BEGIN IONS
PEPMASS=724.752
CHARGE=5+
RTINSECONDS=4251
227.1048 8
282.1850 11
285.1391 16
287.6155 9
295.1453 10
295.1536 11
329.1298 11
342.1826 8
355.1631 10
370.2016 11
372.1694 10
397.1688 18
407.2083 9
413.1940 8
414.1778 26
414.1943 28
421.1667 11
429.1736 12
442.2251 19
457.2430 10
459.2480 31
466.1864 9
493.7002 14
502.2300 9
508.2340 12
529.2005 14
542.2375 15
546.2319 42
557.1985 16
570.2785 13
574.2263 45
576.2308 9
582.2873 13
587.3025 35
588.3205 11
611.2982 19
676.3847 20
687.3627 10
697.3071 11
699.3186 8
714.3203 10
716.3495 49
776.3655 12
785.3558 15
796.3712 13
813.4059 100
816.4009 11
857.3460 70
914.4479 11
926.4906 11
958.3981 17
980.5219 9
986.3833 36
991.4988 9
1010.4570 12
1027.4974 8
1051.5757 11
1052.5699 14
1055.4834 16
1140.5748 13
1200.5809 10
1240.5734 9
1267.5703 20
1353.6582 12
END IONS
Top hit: C[+57.0215]PRC[+57.0215]PADEPLAIMKPEIVFFGENLPEQFHR with a sodium ion in place of a proton (+21.982 Da); the site is not settled
Conf.: weak
Measured neutral mass: 3618.724 Da
Assignments: [(813.4059, "y6"), (857.3460, "b7"), (716.3495, "y5"), (574.2263, "b4"), (546.2319, "a4"), (986.3833, "b8"), (587.3025, "y4"), (459.2480, "y3"), (414.1943, "b3"), (1267.5703, "b11"), (442.2251, "y3-NH3"), (397.1688, "b3-NH3"), (958.3981, "a8"), (557.1985, "b4-NH3"), (285.1391, "internal-FH"), (542.2375, "internal-EQFH"), (493.7002, "b8^2+"), (570.2785, "y4-NH3"), (796.3712, "y6-NH3"), (582.2873, "internal-PRC[+57.0215]PA"), (429.1736, "b7^2+"), (295.1536, "y2-NH3"), (282.1850, "internal-PLA"), (926.4906, "y7"), (329.1298, "internal-C[+57.0215]PA"), (295.1453, "internal-FF"), (355.1631, "internal-PEQ"), (287.6155, "b4^2+"), (502.2300, "internal-PEQF"), (407.2083, "y6^2+"), (413.1940, "internal-QFH"), (227.1048, "internal-EP"), (699.3186, "y5-NH3")]

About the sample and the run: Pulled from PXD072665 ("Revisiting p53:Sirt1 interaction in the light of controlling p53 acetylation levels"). Organism of origin: Homo sapiens. The sample: material: recombinant Sirt1; treatment: DSBU cross-linking; extract: AspN and trypsin digest. The proteins underwent trypsin digestion.